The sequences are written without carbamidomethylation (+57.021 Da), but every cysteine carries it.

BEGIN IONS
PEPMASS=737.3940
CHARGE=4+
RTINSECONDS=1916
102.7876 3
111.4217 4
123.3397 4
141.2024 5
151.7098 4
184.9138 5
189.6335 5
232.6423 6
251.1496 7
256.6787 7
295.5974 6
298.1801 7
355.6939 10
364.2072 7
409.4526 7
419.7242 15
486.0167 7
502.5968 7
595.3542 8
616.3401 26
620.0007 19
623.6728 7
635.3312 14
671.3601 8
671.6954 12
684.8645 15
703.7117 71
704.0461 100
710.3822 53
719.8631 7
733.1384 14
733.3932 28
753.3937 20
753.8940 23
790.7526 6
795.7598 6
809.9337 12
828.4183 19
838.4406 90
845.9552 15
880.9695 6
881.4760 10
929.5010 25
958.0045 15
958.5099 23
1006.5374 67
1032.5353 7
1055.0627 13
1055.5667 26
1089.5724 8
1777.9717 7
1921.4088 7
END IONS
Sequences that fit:
#1 VRLPEDQPPGPAALHVVARDPDLGEAAR (fairly confident)
Mods: none; Bonds covered: 13 of 27; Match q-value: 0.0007; Observed mass: 2945.547 Da; Order taken from the database: V1-E5, V17-D20, P21-D22, L23-R28
Marked peaks: 616.34 -> y6 | 828.42 -> y8 | 635.33 -> y12^2 | 684.86 -> y13^2 | 753.39 -> y14^2 | 502.60 -> y14^3 | 809.93 -> y15^2 | 880.97 -> y17^2 | 929.50 -> y18^2 | 620.00 -> y18^3 | 958.00 -> y19^2 | 1006.54 -> y20^2 | 671.36 -> y20^3 | 1055.06 -> y21^2 | 703.71 -> y21^3 | 595.35 -> b5 | 298.18 -> b5^2 | 710.38 -> b6 | 355.69 -> b6^2 | 838.44 -> b7 | 419.72 -> b7^2 | 1032.54 -> b9 | 1089.57 -> b10 | 733.14 -> parent-NH3^4 | 251.15 -> internal LH | 671.70 -> y20^3 iso1 | 704.05 -> y21^3 iso1 | 733.39 -> parent-NH3^4 iso1 | 753.89 -> y14^2 iso1 | 881.48 -> y17^2 iso1 | 958.51 -> y19^2 iso1 | 1055.57 -> y21^2 iso1

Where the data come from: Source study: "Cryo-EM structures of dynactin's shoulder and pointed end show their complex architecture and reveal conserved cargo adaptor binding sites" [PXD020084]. organism=Homo sapiens. Experimental condition: run type: fraction series; material: purified dynactin complex from brain; treatment: BS3 crosslinking; dose: 1.5 mM BS3; time: 2 hours crosslinking at 4 °C; extract: peptide size exclusion crosslink enrichment; fraction: SEC fraction 9. Digestion enzyme: trypsin. Which instrument? Orbitrap Fusion Lumos.